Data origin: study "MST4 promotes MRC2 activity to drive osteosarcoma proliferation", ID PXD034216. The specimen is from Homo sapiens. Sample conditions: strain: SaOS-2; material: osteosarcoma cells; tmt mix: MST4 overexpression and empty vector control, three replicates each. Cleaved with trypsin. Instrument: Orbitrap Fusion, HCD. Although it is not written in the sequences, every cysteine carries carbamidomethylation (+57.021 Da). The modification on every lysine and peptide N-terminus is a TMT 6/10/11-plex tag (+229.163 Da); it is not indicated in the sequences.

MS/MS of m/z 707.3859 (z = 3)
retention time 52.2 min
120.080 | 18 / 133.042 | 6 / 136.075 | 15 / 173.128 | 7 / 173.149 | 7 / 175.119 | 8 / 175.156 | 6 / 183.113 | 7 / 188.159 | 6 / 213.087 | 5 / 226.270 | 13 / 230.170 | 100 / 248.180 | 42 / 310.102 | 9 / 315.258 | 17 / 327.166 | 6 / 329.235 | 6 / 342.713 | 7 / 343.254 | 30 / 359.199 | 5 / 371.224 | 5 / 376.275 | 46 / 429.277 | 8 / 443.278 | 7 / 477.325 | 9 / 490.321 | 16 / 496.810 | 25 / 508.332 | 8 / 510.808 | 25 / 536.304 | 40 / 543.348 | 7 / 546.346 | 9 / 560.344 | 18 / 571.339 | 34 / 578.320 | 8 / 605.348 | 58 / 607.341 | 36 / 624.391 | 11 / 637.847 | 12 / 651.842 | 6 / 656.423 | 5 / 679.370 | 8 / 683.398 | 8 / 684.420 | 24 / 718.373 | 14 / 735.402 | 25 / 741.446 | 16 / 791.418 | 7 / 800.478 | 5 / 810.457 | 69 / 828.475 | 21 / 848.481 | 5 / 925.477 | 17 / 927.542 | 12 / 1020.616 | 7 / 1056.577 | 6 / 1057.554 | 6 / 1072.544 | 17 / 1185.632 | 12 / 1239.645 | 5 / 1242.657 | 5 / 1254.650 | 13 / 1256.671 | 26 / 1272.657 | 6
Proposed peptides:
- VNQIGSVT[Formyl]ESLQACK (0.60)
- VNQIGSVT[Formyl]ESIQACK (0.25)
Precursor neutral mass: 2119.136 Da
Peak annotations (top candidate): 376.28 y1, 536.30 y2, 607.34 y3, 735.40 y4, 848.48 y5, 329.24 b1, 443.28 b2, 571.34 b3, 684.42 b4, 741.45 b5, 828.48 b6, 927.54 b7, 1056.58 b8, 1185.63 b9, 1272.66 b10, 718.37 y4-NH3, 810.46 b6-H2O, 1254.65 b10-H2O, 543.35 a3, 656.42 a4, 800.48 a6, 133.04 C(cam) immonium, 230.17 cleaved tag